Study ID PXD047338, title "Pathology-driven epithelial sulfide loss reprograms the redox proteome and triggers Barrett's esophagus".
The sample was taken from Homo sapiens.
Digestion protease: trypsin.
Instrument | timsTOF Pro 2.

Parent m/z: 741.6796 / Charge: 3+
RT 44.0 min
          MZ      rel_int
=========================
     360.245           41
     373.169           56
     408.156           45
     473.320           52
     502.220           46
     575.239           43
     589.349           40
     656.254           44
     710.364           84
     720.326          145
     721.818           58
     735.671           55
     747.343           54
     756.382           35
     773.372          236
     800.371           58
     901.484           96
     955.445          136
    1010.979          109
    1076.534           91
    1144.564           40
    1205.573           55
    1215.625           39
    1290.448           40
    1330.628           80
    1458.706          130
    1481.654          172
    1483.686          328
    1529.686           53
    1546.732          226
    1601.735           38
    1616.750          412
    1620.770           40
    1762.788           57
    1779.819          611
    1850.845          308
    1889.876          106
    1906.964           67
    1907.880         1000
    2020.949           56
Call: DSLGAYASQDANEQGQDLGKR (prob. 99%)
Mods: none; Elemental formula: C90H143N29O37; Theoretical neutral mass: 2222.0200 Da; Explained intensity: 66%; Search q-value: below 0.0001; From protein: 182 kDa tankyrase-1-binding protein (TNKS1BP1, Q9C0C2); Location: 892-912; Species: Homo sapiens; Neutral mass: 2222.017 Da; Order not shown by the fragments: D1-S2, N12-E13, Q14-D17, L18-R21
Peak identities:
  473.320 y4
  901.484 y8
  1144.564 y10
  1215.625 y11
  1330.628 y12
  1458.706 y13
  773.372 y14²⁺
  1616.750 y15
  1779.819 y16
  1850.845 y17
  1907.880 y18
  2020.949 y19
  1010.979 y19²⁺
  373.169 b4
  800.371 y15-NH3²⁺
  1762.788 y16-NH3
  1889.876 y18-H2O
  747.343 b8-H2O
  735.671 p-H2O³⁺